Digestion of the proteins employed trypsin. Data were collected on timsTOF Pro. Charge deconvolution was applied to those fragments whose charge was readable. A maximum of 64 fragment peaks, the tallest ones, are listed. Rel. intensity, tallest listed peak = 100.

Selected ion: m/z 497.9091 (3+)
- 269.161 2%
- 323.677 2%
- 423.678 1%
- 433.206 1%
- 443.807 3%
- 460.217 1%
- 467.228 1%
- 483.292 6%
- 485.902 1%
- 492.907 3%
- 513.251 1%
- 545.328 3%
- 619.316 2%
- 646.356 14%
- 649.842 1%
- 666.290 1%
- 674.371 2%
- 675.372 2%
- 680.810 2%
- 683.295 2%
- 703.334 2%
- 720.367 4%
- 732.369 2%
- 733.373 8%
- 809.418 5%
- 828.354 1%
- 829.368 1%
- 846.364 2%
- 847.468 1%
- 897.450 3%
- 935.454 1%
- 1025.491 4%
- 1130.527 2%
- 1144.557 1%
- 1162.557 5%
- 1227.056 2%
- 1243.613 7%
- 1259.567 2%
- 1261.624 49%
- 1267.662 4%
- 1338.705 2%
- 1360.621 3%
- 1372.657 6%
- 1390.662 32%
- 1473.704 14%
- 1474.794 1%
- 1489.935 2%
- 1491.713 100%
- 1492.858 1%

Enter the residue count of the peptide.
It has 11 residues.

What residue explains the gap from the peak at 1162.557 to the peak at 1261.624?
Measured gap 99.067 versus residue mass 99.068: a match to valine (V).

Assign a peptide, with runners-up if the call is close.
TEVHESYYK[hydroxyisobutyryl]HL
Est. probability: 90%
Other candidates: none in contention

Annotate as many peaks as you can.
1491.71 p, 1261.62 y9, 1390.66 y10, 646.36 y4, 1243.61 y9-H2O, 483.29 y3, 1372.66 y10-H2O, 809.42 y5, 1162.56 y8, 1025.49 y7, 1360.62 b10, 683.30 b6, 269.16 y2, 846.36 b7, 323.68 y4++, 680.81 b10++, 1144.56 y8-H2O, 513.25 y7++, 467.23 b4, 828.35 b7-H2O, 423.68 b7++

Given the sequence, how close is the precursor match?
The calculated m/z is 497.9087, so the error is +0.9 ppm.

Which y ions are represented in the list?
y2, y3, y4, y5, y7, y8, y9 and y10.

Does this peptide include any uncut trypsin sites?
It has none.